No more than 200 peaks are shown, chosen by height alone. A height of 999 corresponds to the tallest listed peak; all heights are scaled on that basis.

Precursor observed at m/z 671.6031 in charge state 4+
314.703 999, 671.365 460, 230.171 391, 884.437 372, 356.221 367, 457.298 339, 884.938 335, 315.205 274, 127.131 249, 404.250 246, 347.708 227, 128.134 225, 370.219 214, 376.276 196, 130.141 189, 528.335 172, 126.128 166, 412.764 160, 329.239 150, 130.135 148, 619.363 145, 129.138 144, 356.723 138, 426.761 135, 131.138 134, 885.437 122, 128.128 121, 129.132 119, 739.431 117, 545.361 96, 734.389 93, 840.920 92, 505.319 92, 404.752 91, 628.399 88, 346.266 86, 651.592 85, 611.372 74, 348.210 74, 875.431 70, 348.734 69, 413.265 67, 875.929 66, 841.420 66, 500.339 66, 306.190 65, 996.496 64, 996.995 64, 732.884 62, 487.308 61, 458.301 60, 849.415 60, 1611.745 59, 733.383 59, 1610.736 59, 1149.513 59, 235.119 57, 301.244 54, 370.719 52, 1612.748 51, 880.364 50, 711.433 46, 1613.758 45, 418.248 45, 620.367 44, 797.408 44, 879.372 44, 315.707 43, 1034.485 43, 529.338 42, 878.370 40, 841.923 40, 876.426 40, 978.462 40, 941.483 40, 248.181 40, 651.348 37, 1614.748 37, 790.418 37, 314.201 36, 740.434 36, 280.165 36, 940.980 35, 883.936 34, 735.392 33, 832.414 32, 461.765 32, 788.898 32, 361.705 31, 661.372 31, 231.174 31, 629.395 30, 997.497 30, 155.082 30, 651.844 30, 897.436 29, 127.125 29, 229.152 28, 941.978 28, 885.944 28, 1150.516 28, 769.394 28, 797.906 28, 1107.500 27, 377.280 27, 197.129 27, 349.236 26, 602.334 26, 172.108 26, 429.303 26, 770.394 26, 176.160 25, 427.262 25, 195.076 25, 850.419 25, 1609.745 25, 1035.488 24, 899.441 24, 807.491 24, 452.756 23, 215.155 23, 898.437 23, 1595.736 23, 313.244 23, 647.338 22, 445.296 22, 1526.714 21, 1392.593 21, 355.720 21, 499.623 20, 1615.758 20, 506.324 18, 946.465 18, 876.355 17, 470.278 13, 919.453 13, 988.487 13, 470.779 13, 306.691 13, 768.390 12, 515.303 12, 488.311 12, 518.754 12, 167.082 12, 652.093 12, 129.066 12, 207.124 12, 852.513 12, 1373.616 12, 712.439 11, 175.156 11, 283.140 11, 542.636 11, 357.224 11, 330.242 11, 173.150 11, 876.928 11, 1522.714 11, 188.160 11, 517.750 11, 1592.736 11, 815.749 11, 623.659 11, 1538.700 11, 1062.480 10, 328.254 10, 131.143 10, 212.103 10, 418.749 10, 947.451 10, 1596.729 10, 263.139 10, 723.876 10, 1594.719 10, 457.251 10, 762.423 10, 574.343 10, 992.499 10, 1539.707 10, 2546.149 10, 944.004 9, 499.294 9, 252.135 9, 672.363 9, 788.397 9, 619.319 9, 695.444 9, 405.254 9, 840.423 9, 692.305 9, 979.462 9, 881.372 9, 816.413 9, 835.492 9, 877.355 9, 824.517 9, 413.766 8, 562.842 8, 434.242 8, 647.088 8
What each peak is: 376.28 = y1 +K(+229.16) | 505.32 = y2 +E | 619.36 = y3 +N | 734.39 = y4 +D | 849.42 = y5 +D | 978.46 = y6 +E | 1107.50 = y7 +E | 732.88 = y8(2+) +K(+229.16) | 797.41 = y9(2+) +E | 840.92 = y10(2+) +S | 884.44 = y11(2+) +S | 940.98 = y12(2+) +I | 329.24 = b1 +(+229.16)-V | 457.30 = b2 +Q | 528.34 = b3 +A | 487.31 = y2-H2O | 602.33 = y3-NH3 | 723.88 = y8-H2O(2+) | 788.40 = y9-H2O(2+) | 788.90 = y9-NH3(2+) | 832.41 = y10-NH3(2+) | 875.43 = y11-H2O(2+) | 996.50 = y13-NH3(2+) | 611.37 = b4-CH4SO | 739.43 = b5-CH4SO | 852.51 = b6-CH4SO | 301.24 = a1 | 429.30 = a2 | 500.34 = a3 | 574.34 = int(SEK(+229.16)) | 661.37 = int(SSEK(+229.16)) | 230.17 = cleaved tag | 126.13 = reporter ion | 127.13 = reporter ion | 127.13 = reporter ion | 128.13 = reporter ion | 128.13 = reporter ion | 129.13 = reporter ion | 129.14 = reporter ion | 130.14 = reporter ion | 130.14 = reporter ion | 131.14 = reporter ion | 131.14 = reporter ion | 231.17 = cleaved tag M+1 | 330.24 = b1 M+1 | 377.28 = y1 M+1 | 458.30 = b2 M+1 | 488.31 = y2-H2O M+1 | 506.32 = y2 M+1 | 529.34 = b3 M+1 | 620.37 = y3 M+1 | 733.38 = y8(2+) M+1 | 735.39 = y4 M+1 | 740.43 = b5-CH4SO M+1 | 797.91 = y9(2+) M+1 | 841.42 = y10(2+) M+1 | 841.92 = y10(2+) M+2 | 850.42 = y5 M+1 | 875.93 = y11-H2O(2+) M+1 | 876.43 = y11-H2O(2+) M+2 | 876.93 = y11-H2O(2+) M+3 | 884.94 = y11(2+) M+1 | 885.44 = y11(2+) M+2 | 885.94 = y11(2+) M+3 | 941.48 = y12(2+) M+1 | 941.98 = y12(2+) M+2 | 979.46 = y6 M+1 | 997.00 = y13-NH3(2+) M+1 | 997.50 = y13-NH3(2+) M+2
Possible peptides:
* (+229.16)-VQAM(+15.99)QISSEK(+229.16)EEDDNEK(+229.16)	90%
Modifications: a TMT 6/10/11-plex tag on the N-terminus, oxidation on M4, a TMT 6/10/11-plex tag on K10 and a TMT 6/10/11-plex tag on K17; Monoisotopic mass: 2682.3627 Da; Mass error: +7.7 ppm; Bond coverage: 15 of 16; Neutral mass: 2682.383 Da; Order taken from the database: M4-Q5

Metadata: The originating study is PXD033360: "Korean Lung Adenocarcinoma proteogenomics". Species: Homo sapiens. The sample: material: lung tissue; clinical group: never-smoker lung adenocarcinoma without EGFR or ALK alteration; extract: tryptic peptides, high-pH reversed-phase fraction, global proteome; fraction: 1. Digested with trypsin. Instrument: Q Exactive, HCD.